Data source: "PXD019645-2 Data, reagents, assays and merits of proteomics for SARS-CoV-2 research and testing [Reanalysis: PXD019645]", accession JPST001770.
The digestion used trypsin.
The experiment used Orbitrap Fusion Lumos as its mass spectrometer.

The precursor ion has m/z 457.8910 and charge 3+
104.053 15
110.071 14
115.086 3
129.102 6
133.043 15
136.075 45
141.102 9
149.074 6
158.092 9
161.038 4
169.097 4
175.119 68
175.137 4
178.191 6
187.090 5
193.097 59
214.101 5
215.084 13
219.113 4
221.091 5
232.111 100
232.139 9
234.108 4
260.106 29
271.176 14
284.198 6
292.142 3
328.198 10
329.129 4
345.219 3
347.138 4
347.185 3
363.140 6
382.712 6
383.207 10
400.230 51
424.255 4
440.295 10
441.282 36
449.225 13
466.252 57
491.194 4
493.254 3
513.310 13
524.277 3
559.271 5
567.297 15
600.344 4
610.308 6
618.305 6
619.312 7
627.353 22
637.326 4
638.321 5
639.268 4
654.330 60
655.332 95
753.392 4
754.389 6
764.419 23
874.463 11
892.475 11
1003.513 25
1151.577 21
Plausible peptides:
#1 GYMQQHNIPQR: 99%
Modified residues: none
Elemental formula: C58H90N20O17S
Theoretical neutral mass: 1370.6514 Da
Share of listed intensity explained: 38%
Cleavages seen: 7 of 10
Precursor neutral mass: 1370.651 Da
Order taken from the database: G1-Y2, M3-Q4, P9-Q10
Explained peaks: 104.053 -> immonium M, 110.071 -> immonium H, 136.075 -> immonium Y, 158.092 -> y_1-NH3, 175.119 -> y_1, 193.097 -> a_2, 221.091 -> b_2, 382.712 -> y_6++, 383.207 -> y_3-NH3, 400.230 -> y_3, 493.254 -> internal QHNI, 513.310 -> y_4, 627.353 -> y_5, 764.419 -> y_6, 892.475 -> y_7, 1003.513 -> y_8-NH3, 1151.577 -> y_9